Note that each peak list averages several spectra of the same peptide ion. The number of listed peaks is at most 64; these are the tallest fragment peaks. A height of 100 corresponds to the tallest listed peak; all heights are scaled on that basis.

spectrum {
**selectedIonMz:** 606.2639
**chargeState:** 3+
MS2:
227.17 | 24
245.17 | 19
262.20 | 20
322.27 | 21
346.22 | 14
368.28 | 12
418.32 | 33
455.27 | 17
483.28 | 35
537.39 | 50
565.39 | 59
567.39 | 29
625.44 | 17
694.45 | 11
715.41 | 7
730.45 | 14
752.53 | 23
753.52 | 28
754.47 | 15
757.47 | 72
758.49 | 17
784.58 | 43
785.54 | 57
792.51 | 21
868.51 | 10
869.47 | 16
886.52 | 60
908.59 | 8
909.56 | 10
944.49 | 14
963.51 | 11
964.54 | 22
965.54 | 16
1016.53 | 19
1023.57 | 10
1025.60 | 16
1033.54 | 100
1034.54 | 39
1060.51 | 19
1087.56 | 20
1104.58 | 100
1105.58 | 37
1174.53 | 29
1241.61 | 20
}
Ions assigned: 262.20 [y2 +SR], 322.27 [y5^2+ +FFS], 757.47 [y6 +N], 886.52 [y7 +E], 1033.54 [y8 +F], 1104.58 [y9 +A], 1241.61 [y10 +H], 346.22 [b3 +TED], 1060.51 [b9], 1174.53 [b10 +N], 245.17 [y2-17], 625.44 [y5-18], 869.47 [y7-17], 1016.53 [y8-17], 1087.56 [y9-17], 758.49 [y6 isotope], 1034.54 [y8 isotope], 1105.58 [y9 isotope]
Suggested sequence: TEDTEHAFENFFSSR (confidence 0.99)
Calculated monoisotopic mass: 1815.7700 Da
Bonds covered: 8 of 14
Stretches of unproven order: T1-D3, T4-E5, F11-S13, S14-R15

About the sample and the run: The origin of the sample is Zea mays. Note that fragmentation was by HCD. Fragment m/z values are accurate only to about 0.5.